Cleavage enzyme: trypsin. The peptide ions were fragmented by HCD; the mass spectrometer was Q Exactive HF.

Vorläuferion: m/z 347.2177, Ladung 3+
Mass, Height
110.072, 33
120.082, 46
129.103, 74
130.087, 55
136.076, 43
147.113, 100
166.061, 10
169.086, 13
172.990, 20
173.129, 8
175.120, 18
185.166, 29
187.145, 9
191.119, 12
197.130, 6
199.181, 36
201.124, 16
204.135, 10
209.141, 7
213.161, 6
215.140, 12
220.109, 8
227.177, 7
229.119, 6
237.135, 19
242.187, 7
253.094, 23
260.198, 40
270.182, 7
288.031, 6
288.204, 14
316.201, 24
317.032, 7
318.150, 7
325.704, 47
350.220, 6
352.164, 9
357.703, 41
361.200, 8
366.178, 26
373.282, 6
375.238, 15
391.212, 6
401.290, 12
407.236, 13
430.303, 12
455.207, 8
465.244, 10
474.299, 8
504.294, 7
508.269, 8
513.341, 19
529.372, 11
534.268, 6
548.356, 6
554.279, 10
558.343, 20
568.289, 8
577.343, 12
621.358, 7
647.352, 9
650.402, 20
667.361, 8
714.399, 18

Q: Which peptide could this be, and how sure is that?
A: LLVHM[+15.9949]GLLK
Estimated probability: 0.99

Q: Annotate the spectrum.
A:
147.113,y1
260.198,y2
373.282,y3
187.145,y3^2
430.303,y4
577.343,y5
714.399,y6
357.703,y6^2
407.236,y7^2
227.177,b2
667.361,b6
129.103,y1-18
130.087,y1-17
242.187,y2-18
513.341,y5-64
650.402,y6-64
325.704,y6-64^2
375.238,y7-64^2
199.181,a2
318.150,int. M[+15.9949]GL
350.220,int. LVH
455.207,int. HM[+15.9949]GL
110.072,immonium H

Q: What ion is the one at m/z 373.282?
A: That's y3 at m/z 373.282, in other words the last 3 residues (LLK), charge 1+.

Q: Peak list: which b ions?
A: b2 and b6.

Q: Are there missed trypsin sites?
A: No.